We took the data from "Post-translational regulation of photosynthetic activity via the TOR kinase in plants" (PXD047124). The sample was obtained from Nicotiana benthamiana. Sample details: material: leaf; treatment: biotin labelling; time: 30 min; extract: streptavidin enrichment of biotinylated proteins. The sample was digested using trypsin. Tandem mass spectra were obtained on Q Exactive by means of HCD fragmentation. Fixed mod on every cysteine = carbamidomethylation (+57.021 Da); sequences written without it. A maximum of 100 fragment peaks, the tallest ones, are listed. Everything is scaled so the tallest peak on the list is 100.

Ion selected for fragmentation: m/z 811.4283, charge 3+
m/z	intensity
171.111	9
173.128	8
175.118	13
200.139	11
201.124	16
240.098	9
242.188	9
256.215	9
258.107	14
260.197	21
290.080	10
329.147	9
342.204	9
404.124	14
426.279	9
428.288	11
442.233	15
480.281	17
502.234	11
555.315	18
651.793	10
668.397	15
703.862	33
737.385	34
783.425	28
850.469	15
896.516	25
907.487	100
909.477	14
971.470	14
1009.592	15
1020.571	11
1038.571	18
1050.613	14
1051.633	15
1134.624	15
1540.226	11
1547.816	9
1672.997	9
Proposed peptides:
1) LAEQLLDLLCENLGLEQGYLK (prob. 0.99)
Chemical formula: C108H178N26O35S
Error: -1.6 ppm
Share of listed intensity explained: 65%
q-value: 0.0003
Measured neutral mass: 2431.263 Da
Residues the ladder does not order: L1-Q4, C10-E11, E16-Q17, G18-Y19, L20-K21
What each peak is: {"171.111": "int(LG)", "240.098": "int(EQ-H2O)", "242.188": "y2-H2O", "258.107": "int(EQ)", "260.197": "y2", "290.080": "int(CE)", "329.147": "int(AEQ)", "342.204": "int(LLD)", "404.124": "int(CEN)", "442.233": "b4", "480.281": "y4", "502.234": "int(DLLC)", "555.315": "b5", "668.397": "b6", "737.385": "y6", "783.425": "b7", "850.469": "y7", "896.516": "b8", "907.487": "y8", "1009.592": "b9", "1020.571": "y9", "1134.624": "y10"}